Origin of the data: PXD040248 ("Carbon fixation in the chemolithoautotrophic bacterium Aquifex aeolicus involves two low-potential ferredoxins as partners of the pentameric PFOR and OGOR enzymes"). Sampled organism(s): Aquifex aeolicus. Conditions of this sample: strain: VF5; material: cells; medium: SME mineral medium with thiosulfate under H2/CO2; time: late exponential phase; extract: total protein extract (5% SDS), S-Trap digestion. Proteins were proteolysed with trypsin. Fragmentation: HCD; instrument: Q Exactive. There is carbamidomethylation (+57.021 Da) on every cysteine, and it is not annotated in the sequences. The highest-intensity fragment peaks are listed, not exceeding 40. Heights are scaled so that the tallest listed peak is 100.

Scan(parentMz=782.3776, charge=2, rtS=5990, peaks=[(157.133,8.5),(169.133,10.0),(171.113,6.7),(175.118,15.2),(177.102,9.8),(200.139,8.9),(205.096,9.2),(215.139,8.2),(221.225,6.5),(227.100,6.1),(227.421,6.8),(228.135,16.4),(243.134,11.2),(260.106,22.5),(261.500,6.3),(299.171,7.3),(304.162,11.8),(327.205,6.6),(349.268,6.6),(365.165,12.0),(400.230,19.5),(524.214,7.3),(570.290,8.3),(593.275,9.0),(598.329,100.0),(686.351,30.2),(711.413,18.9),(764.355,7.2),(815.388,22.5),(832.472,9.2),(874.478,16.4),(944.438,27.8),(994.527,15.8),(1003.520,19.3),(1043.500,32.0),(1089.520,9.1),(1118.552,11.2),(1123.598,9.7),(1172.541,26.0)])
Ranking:
#1 LNAM[+15.9949]DEYIPTPQR: secure, 99%
Monoisotopic mass: 1562.7399 Da
Matched intensity: 39%
Bond coverage: 9 of 12
Protein: Elongation factor Tu (tufA, O66429)
Protein positions: 202-214
Precursor neutral mass: 1562.741 Da
Termini: one end was not made by the enzyme
Annotation: {"y1": 175.118, "y3": 400.230, "y5": 598.329, "y6": 711.413, "y7": 874.478, "y8": 1003.520, "y9": 1118.552, "b2": 228.135, "b3": 299.171, "a2": 200.139}